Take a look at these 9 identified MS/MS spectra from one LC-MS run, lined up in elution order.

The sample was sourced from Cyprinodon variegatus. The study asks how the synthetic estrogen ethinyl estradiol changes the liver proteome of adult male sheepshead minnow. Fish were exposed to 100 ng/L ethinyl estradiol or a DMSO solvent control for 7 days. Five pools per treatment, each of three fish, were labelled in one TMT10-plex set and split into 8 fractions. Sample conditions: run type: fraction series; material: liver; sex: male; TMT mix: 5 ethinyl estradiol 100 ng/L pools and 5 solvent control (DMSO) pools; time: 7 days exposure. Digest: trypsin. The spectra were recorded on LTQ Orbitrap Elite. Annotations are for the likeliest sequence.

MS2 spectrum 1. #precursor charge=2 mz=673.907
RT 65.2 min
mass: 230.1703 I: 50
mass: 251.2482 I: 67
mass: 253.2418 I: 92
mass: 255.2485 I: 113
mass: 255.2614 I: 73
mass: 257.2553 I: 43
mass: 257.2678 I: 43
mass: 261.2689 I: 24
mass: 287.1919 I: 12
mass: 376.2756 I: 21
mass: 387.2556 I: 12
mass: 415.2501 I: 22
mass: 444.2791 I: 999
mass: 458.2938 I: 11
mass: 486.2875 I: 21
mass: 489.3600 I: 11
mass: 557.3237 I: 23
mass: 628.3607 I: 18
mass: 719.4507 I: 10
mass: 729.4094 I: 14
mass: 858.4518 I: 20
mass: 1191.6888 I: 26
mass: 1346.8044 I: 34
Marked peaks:
- 376.2756: y1 +K[+229.1629]
- 489.3600: y2 +I
- 719.4507: y4 +TE
- 287.1919: b1 +[+229.1629]-G
- 415.2501: b2 +Q
- 486.2875: b3 +A
- 557.3237: b4 +A
- 628.3607: b5 +A
- 729.4094: b6 +T
- 858.4518: b7 +E
- 387.2556: a2
- 458.2938: a3
- 1346.8044: precursor
- 230.1703: whole tag
Possible identities:
* [+229.1629]-GQAAATEIK[+229.1629] (strong)
Monoisotopic mass: 1345.7971 Da
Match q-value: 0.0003
Protein's organism: Cyprinodon variegatus
Neutral mass: 1345.799 Da
Order not fixed by the main ion series: none

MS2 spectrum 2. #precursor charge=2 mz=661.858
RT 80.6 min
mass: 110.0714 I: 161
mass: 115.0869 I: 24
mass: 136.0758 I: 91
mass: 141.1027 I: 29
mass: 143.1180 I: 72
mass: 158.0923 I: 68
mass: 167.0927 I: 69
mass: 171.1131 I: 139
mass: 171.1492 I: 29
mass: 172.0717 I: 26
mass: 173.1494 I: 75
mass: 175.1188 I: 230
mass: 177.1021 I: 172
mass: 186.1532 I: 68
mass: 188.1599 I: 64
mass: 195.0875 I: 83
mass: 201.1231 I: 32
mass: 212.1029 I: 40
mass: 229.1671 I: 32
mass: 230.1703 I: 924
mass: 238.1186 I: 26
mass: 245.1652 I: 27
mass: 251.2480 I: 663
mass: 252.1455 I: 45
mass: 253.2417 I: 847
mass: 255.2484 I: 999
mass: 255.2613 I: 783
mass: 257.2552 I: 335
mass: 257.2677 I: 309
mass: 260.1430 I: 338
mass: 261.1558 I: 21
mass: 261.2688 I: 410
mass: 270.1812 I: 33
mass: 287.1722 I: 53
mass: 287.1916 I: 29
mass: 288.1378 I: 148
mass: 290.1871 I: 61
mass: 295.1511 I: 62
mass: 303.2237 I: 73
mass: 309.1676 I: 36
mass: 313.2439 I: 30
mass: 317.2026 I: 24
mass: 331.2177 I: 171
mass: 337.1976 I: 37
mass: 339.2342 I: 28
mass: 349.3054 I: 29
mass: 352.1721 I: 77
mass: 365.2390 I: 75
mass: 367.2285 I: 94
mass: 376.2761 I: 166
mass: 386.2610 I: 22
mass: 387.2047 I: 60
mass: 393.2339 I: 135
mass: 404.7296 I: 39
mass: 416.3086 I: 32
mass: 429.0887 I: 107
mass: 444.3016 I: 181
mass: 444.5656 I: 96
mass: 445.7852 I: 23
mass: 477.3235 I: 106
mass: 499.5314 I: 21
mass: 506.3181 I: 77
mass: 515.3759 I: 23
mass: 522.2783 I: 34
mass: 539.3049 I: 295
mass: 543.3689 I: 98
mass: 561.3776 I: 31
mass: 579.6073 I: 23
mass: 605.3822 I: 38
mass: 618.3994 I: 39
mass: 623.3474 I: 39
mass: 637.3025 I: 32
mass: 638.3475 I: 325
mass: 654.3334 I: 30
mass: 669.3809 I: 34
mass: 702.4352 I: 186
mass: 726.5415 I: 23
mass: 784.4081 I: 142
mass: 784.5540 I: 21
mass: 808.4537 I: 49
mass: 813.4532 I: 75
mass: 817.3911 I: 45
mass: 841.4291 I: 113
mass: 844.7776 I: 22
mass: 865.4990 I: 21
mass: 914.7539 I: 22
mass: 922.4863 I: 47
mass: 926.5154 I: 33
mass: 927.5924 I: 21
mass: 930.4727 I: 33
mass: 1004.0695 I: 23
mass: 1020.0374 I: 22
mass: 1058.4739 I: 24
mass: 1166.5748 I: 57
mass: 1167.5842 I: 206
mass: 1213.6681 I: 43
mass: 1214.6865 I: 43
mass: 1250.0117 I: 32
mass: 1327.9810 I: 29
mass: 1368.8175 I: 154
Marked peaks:
- 175.1188: y1 +R
- 539.3049: y5
- 654.3334: y6 +D
- 817.3911: y7 +Y
- 930.4727: y8 +L
- 393.2339: b1 +[+229.1629]-Y
- 506.3181: b2 +L
- 669.3809: b3 +Y
- 784.4081: b4 +D
- 841.4291: b5 +G
- 158.0923: y1-NH3
- 295.1511: y2-NH3
- 352.1721: y3-NH3
- 522.2783: y5-NH3
- 637.3025: y6-NH3
- 365.2390: a1
- 110.0714: immonium H
- 136.0758: immonium Y
- 230.1703: whole tag
Possible identities:
* [+229.1629]-YLYDGIGHR (strong)
Monoisotopic mass: 1321.6982 Da
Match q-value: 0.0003
Protein's organism: Cyprinodon variegatus
Neutral mass: 1321.701 Da
Order not fixed by the main ion series: I6-H8

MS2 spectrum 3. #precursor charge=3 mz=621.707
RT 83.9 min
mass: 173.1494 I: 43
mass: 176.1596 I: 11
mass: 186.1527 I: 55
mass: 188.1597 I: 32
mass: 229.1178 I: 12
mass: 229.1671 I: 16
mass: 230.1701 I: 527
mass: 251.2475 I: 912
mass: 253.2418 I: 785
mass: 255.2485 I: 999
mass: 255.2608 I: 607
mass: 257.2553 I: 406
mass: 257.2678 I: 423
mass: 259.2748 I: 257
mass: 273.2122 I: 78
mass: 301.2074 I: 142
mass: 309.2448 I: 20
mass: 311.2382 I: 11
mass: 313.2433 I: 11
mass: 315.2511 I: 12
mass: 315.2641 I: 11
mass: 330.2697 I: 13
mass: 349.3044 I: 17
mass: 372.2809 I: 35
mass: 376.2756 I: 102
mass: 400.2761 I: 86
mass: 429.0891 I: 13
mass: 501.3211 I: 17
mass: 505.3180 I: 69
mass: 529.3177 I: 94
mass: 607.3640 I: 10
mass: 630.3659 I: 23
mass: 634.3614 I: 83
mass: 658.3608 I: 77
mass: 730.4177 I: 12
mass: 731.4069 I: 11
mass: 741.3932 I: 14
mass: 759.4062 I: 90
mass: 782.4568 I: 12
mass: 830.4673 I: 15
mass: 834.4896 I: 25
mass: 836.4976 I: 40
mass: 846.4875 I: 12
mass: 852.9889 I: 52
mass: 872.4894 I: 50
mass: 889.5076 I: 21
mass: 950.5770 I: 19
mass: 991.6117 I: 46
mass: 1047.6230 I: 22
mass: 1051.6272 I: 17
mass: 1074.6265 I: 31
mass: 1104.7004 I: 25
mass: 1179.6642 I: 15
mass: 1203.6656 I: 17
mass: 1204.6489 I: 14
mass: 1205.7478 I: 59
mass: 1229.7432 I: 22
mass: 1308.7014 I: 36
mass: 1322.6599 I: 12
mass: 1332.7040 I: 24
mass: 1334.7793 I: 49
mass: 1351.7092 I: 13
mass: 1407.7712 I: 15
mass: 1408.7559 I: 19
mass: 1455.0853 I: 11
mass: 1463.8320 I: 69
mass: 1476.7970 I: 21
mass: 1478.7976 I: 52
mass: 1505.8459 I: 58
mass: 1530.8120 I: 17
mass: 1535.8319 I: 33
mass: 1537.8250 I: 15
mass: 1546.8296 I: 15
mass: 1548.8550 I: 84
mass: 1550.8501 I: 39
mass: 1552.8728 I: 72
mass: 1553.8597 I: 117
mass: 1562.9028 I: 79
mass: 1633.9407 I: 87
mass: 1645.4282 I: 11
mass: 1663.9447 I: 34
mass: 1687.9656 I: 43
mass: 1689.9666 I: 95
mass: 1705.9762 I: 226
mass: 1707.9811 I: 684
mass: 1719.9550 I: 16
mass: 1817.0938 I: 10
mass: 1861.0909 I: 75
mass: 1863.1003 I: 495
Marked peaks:
- 376.2756: y1 +K[+229.1629]
- 505.3180: y2 +E
- 634.3614: y3 +E
- 991.6117: y4 +K[+229.1629]
- 1104.7004: y5 +L
- 1205.7478: y6 +T
- 1334.7793: y7 +E
- 1463.8320: y8 +E
- 1562.9028: y9 +V
- 301.2074: b1 +[+229.1629]-A
- 400.2761: b2 +V
- 529.3177: b3 +E
- 658.3608: b4 +E
- 759.4062: b5 +T
- 872.4894: b6 +L
- 1229.7432: b7 +K[+229.1629]
- 741.3932: b5-H2O
- 273.2122: a1
- 372.2809: a2
- 501.3211: a3
- 630.3659: a4
- 1863.1003: precursor
- 230.1701: whole tag
Possible identities:
* [+229.1629]-AVEETLK[+229.1629]EEK[+229.1629] (strong)
Monoisotopic mass: 1862.0969 Da
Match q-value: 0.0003
Protein's organism: Cyprinodon variegatus
Neutral mass: 1862.099 Da
Order not fixed by the main ion series: none

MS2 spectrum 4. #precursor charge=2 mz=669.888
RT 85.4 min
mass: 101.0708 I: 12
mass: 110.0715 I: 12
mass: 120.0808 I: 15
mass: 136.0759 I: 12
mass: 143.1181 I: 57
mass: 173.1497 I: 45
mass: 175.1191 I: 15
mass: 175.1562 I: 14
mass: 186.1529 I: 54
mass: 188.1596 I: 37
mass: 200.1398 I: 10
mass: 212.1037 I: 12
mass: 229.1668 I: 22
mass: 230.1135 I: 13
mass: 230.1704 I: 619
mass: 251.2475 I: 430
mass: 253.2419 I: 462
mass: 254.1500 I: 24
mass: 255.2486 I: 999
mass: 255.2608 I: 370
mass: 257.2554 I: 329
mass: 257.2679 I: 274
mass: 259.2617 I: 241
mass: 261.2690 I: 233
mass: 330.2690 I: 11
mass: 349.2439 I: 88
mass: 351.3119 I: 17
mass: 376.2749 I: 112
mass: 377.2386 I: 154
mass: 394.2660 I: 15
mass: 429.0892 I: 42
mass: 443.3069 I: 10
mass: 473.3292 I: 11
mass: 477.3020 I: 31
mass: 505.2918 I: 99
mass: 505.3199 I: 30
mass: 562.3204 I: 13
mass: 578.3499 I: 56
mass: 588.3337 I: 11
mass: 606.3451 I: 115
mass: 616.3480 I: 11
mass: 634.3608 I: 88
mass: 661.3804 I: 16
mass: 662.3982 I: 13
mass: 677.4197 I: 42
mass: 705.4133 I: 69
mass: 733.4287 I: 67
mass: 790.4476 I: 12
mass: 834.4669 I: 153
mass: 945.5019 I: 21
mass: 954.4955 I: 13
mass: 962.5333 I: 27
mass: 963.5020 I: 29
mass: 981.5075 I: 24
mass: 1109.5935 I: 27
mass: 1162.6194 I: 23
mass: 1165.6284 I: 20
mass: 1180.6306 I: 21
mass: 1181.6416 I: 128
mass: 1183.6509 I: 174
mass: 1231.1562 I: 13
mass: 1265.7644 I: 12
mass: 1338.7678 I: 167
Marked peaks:
- 376.2749: y1 +K[+229.1629]
- 505.3199: y2 +E
- 634.3608: y3 +E
- 733.4287: y4 +V
- 962.5333: y6 +QT
- 377.2386: b1 +[+229.1629]-F
- 505.2918: b2 +Q
- 606.3451: b3 +T
- 705.4133: b4 +V
- 834.4669: b5 +E
- 963.5020: b6 +E
- 616.3480: y3-H2O
- 588.3337: b3-H2O
- 349.2439: a1
- 477.3020: a2
- 578.3499: a3
- 677.4197: a4
- 661.3804: precursor-NH3^2
- 1338.7678: precursor
- 101.0708: immonium Q
- 120.0808: immonium F
- 230.1704: whole tag
Possible identities:
* [+229.1629]-FQTVEEK[+229.1629] (very strong)
Monoisotopic mass: 1337.7597 Da
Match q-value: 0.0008
Neutral mass: 1337.761 Da
Order not fixed by the main ion series: none

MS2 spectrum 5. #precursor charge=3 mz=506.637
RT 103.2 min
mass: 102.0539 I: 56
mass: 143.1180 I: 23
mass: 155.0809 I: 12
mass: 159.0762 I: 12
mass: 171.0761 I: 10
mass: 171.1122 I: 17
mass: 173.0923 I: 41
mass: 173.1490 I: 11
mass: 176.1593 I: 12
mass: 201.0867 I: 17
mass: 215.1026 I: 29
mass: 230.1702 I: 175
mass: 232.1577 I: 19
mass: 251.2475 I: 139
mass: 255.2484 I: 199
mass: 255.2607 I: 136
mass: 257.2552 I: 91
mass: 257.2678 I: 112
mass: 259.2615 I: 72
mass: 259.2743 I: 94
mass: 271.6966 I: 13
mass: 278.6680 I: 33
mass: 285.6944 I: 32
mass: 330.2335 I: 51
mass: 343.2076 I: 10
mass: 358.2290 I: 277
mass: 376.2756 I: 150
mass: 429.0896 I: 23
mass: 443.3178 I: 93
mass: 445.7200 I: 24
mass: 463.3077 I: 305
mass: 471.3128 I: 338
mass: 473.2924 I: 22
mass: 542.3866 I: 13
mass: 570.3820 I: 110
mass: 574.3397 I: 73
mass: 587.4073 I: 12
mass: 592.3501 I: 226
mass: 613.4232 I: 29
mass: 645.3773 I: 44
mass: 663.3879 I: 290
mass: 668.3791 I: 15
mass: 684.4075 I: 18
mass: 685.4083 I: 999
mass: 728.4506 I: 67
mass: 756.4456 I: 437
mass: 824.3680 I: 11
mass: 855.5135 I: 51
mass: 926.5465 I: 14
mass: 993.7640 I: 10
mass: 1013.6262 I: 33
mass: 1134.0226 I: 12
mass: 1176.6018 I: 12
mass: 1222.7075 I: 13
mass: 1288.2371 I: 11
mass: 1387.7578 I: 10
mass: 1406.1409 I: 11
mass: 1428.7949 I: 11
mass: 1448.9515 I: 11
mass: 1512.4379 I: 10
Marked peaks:
- 376.2756: y1 +K[+229.1629]
- 463.3077: y2 +S
- 232.1577: y2^2
- 592.3501: y3 +E
- 663.3879: y4 +A
- 358.2290: b1 +[+229.1629]-Q
- 471.3128: b2 +I
- 570.3820: b3 +V
- 685.4083: b4 +D
- 756.4456: b5 +A
- 855.5135: b6 +V
- 926.5465: b7 +A
- 574.3397: y3-H2O
- 645.3773: y4-H2O
- 668.3791: b4-NH3
- 330.2335: a1
- 443.3178: a2
- 542.3866: a3
- 728.4506: a5
- 143.1180: internal AV-CO
- 171.1122: internal AV
- 173.0923: internal AE-CO
- 201.0867: internal AE
- 215.1026: internal VD
- 102.0539: immonium E
- 230.1702: whole tag
Possible identities:
* [+229.1629]-QIVDAVAESK[+229.1629] (very strong)
Monoisotopic mass: 1516.8867 Da
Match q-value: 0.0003
Protein's organism: Cyprinodon variegatus
Neutral mass: 1516.889 Da
Order not fixed by the main ion series: none

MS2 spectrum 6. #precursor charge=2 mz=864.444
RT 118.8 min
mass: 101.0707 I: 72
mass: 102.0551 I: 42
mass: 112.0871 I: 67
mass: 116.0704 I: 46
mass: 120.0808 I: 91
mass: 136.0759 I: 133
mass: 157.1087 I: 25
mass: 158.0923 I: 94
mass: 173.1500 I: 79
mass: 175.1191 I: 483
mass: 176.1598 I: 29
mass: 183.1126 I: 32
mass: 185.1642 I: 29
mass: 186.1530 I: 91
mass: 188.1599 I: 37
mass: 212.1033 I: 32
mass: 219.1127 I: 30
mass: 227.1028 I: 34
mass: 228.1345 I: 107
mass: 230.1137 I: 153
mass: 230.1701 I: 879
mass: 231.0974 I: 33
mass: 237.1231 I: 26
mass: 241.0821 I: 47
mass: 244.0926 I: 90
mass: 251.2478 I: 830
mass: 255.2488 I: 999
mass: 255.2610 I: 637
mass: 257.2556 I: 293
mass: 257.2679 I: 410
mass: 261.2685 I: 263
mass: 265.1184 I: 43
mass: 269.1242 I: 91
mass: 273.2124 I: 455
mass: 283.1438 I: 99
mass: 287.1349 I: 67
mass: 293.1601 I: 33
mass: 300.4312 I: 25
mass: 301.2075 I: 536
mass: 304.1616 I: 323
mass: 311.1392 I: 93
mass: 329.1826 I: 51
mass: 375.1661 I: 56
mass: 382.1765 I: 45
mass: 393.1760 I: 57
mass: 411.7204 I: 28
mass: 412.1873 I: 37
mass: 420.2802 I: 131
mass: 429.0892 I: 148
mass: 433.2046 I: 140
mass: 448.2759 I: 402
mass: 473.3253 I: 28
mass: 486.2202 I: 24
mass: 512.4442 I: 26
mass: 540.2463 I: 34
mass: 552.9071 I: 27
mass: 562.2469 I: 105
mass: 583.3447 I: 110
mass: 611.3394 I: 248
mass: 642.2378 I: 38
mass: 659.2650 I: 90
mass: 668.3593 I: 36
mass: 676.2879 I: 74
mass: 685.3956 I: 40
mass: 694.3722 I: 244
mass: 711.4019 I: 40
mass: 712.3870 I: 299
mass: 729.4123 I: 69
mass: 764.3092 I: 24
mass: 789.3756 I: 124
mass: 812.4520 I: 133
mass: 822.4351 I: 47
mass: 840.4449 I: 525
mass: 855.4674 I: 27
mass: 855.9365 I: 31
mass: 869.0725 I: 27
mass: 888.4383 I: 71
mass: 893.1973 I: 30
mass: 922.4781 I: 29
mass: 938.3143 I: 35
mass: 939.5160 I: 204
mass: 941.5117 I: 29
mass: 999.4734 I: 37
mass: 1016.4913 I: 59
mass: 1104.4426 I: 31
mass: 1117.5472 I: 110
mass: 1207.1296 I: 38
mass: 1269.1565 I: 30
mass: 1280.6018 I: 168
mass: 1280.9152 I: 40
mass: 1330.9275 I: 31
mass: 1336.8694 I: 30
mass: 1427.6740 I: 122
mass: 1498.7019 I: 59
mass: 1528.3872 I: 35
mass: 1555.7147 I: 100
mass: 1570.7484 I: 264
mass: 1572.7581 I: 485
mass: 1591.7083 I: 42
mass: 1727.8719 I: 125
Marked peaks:
- 175.1191: y1 +R
- 304.1616: y2 +E
- 433.2046: y3 +E
- 562.2469: y4 +E
- 676.2879: y5 +N
- 789.3756: y6 +L
- 888.4383: y7 +V
- 1117.5472: y9 +TQ
- 1280.6018: y10 +Y
- 1427.6740: y11 +F
- 301.2075: b1 +[+229.1629]-A
- 448.2759: b2 +F
- 611.3394: b3 +Y
- 712.3870: b4 +T
- 840.4449: b5 +Q
- 939.5160: b6 +V
- 157.1087: y1-H2O
- 158.0923: y1-NH3
- 287.1349: y2-NH3
- 659.2650: y5-NH3
- 999.4734: y8-NH3
- 694.3722: b4-H2O
- 822.4351: b5-H2O
- 273.2124: a1
- 420.2802: a2
- 583.3447: a3
- 812.4520: a5
- 855.9365: precursor-NH3^2
- 1727.8719: precursor
- 212.1033: internal TQ-H2O
- 228.1345: internal QV
- 230.1137: internal TQ
- 237.1231: internal YT-CO
- 244.0926: internal NE
- 265.1184: internal YT
- 283.1438: internal FY-CO
- 311.1392: internal FY
- 329.1826: internal TQV
- 375.1661: internal YTQ-H2O
- 393.1760: internal YTQ
- 412.1873: internal FYT
- 486.2202: internal LNEE
- 540.2463: internal FYTQ
- 101.0707: immonium Q
- 102.0551: immonium E
- 112.0871: immonium R-NH3
- 120.0808: immonium F
- 136.0759: immonium Y
- 230.1701: whole tag
Possible identities:
* [+229.1629]-AFYTQVLNEEER (very strong)
Monoisotopic mass: 1726.8729 Da
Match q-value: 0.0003
Protein's organism: Cyprinodon variegatus
Neutral mass: 1726.873 Da
Order not fixed by the main ion series: none

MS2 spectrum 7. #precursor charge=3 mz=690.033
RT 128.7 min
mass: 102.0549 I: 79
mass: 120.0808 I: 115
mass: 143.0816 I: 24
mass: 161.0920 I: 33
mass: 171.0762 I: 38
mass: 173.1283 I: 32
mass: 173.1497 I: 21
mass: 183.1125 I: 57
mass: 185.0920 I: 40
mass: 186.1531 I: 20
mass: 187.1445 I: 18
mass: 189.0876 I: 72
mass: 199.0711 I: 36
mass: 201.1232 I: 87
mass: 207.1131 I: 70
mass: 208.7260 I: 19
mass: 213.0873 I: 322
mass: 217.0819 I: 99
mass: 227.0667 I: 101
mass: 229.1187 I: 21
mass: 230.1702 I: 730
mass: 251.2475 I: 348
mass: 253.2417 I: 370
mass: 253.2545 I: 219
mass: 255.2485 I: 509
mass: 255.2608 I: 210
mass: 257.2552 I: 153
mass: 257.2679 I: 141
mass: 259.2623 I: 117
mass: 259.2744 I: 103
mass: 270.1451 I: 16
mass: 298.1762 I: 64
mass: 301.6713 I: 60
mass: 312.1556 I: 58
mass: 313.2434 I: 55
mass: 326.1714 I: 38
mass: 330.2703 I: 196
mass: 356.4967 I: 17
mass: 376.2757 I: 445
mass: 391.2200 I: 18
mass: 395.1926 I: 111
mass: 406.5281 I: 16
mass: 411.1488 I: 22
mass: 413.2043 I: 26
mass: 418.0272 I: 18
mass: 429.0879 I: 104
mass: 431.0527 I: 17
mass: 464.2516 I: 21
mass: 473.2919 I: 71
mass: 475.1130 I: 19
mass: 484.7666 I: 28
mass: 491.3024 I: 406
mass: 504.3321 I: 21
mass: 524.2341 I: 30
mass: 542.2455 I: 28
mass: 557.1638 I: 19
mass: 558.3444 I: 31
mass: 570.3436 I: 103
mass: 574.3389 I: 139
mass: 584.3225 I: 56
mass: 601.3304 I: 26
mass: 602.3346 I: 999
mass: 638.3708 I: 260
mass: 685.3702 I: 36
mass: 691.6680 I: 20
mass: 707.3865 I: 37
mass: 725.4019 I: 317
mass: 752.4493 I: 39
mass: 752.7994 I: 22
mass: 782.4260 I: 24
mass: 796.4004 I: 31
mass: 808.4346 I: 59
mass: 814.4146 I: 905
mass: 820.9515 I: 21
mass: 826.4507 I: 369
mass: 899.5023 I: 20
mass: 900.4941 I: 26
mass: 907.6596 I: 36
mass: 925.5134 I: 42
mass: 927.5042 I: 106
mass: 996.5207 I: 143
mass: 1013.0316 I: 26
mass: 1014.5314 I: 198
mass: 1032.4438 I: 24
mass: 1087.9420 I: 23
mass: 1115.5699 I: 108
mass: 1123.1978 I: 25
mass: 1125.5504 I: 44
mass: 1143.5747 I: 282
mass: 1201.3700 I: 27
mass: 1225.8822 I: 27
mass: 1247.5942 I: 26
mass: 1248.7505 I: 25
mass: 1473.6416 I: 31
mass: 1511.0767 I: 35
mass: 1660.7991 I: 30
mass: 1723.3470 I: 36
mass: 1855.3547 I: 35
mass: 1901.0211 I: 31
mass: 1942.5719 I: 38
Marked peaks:
- 376.2757: y1 +K[+229.1629]
- 491.3024: y2 +D
- 638.3708: y3 +F
- 725.4019: y4 +S
- 826.4507: y5 +T
- 925.5134: y6 +V
- 602.3346: b3 +[+42.0106]-SDK[+229.1629]
- 301.6713: b3^2
- 814.4146: b5 +PD
- 927.5042: b6 +I
- 464.2516: b6^2
- 1014.5314: b7 +S
- 1143.5747: b8 +E
- 473.2919: y2-H2O
- 707.3865: y4-H2O
- 808.4346: y5-H2O
- 227.0667: b2-H2O
- 584.3225: b3-H2O
- 796.4004: b5-H2O
- 996.5207: b7-H2O
- 102.0549: a1
- 217.0819: a2
- 574.3389: a3
- 899.5023: a6
- 161.0920: internal TS-CO
- 171.0762: internal TS-H2O
- 173.1283: internal IS-CO
- 183.1125: internal IS-H2O
- 185.0920: internal PD-CO
- 189.0876: internal TS
- 201.1232: internal IS
- 213.0873: internal PD
- 229.1187: internal DI
- 326.1714: internal PDI
- 413.2043: internal PDIS
- 542.2455: internal PDISE
- 570.3436: internal DK[+229.1629]P
- 685.3702: internal DK[+229.1629]PD
- 120.0808: immonium F
- 230.1702: whole tag
Possible identities:
* [+42.0106]-SDK[+229.1629]PDISEVTSFDK[+229.1629] (very strong)
Monoisotopic mass: 2067.0778 Da
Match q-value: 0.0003
Protein's organism: Cyprinodon variegatus
Neutral mass: 2067.077 Da
Order not fixed by the main ion series: S1-K3, P4-D5

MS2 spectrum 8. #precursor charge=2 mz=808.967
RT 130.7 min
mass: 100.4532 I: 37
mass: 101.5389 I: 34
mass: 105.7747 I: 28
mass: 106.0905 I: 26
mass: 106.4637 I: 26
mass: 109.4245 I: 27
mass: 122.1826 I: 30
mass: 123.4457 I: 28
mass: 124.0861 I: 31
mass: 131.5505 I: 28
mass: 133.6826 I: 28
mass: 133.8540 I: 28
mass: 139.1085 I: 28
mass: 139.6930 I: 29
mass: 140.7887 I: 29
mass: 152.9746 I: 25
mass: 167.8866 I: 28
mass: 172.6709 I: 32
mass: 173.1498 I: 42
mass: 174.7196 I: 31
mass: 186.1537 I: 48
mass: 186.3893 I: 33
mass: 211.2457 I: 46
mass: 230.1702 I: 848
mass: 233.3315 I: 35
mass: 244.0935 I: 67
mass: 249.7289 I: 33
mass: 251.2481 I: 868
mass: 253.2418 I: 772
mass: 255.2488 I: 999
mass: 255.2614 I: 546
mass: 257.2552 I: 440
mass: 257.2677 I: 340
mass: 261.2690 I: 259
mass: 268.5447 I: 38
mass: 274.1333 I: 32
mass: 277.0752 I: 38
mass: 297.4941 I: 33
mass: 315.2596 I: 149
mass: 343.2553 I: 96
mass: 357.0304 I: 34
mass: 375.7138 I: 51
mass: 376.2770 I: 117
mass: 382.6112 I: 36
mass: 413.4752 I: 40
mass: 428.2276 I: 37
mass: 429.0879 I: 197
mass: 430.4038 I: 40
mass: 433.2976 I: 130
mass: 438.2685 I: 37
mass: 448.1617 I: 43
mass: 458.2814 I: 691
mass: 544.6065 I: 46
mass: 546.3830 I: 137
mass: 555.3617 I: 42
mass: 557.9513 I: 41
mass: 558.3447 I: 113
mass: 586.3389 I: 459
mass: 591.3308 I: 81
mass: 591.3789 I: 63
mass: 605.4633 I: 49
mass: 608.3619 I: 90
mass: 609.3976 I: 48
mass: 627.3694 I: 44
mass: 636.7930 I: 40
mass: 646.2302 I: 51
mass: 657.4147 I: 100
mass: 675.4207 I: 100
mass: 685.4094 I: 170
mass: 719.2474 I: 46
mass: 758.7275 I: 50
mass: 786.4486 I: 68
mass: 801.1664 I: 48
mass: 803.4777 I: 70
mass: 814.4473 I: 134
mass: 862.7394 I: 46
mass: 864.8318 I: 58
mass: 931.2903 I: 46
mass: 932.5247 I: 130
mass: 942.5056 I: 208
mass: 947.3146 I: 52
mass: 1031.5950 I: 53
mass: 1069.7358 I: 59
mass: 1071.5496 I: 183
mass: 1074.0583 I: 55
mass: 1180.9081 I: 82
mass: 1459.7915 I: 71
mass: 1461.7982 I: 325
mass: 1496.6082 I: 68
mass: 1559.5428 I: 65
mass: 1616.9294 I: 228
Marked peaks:
- 376.2770: y1 +K[+229.1629]
- 433.2976: y2 +G
- 546.3830: y3 +L
- 675.4207: y4 +E
- 803.4777: y5 +Q
- 932.5247: y6 +E
- 1031.5950: y7 +V
- 343.2553: b1 +[+229.1629]-L
- 458.2814: b2 +D
- 586.3389: b3 +Q
- 685.4094: b4 +V
- 814.4473: b5 +E
- 942.5056: b6 +Q
- 1071.5496: b7 +E
- 657.4147: y4-H2O
- 786.4486: y5-NH3
- 315.2596: a1
- 558.3447: a3
- 1616.9294: precursor
- 230.1702: whole tag
Possible identities:
* [+229.1629]-LDQVEQELGK[+229.1629] (very strong)
Monoisotopic mass: 1615.9187 Da
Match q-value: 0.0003
Protein's organism: Cyprinodon variegatus
Neutral mass: 1615.919 Da
Order not fixed by the main ion series: none

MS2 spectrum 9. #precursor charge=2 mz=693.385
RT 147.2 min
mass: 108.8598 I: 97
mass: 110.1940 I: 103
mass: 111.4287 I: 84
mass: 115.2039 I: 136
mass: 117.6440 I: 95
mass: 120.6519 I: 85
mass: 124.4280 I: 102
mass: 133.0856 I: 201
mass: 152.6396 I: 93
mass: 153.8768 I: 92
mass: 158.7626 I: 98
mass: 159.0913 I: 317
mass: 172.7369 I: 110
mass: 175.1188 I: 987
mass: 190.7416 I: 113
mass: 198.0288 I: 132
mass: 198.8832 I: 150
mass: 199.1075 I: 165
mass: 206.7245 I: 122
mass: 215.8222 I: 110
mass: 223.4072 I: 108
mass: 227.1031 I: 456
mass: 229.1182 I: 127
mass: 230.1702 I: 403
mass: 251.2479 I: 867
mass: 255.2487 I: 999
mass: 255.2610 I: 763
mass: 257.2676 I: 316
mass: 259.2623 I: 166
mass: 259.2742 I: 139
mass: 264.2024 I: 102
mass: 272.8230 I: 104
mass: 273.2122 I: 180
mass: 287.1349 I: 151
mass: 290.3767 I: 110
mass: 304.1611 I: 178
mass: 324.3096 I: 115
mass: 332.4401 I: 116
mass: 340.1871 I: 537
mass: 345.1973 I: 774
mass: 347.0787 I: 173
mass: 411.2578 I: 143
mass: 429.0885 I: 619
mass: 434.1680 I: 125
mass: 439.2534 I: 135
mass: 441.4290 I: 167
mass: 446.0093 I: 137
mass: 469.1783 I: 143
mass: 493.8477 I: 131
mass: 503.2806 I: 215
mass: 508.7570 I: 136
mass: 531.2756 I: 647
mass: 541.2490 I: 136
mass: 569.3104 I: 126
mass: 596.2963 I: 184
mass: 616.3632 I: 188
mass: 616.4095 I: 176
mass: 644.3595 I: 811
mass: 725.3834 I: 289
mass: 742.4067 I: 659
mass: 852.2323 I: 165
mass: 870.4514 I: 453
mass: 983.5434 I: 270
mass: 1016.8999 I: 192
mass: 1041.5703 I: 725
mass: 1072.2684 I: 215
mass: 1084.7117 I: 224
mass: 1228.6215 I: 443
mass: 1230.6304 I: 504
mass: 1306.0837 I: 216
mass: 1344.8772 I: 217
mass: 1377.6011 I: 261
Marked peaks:
- 175.1188: y1 +R
- 304.1611: y2 +E
- 742.4067: y6
- 1041.5703: y8 +WL
- 345.1973: b1 +[+229.1629]-D
- 531.2756: b2 +W
- 644.3595: b3 +L
- 870.4514: b5 +PE
- 983.5434: b6 +L
- 287.1349: y2-NH3
- 725.3834: y6-NH3
- 503.2806: a2
- 616.3632: a3
- 340.1871: internal LPE
- 439.2534: internal PELV
- 159.0913: immonium W
- 230.1702: whole tag
Possible identities:
* [+229.1629]-DWLPELVER (very strong)
Monoisotopic mass: 1384.7554 Da
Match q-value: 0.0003
Protein's organism: Cyprinodon variegatus
Neutral mass: 1384.755 Da
Order not fixed by the main ion series: P4-E5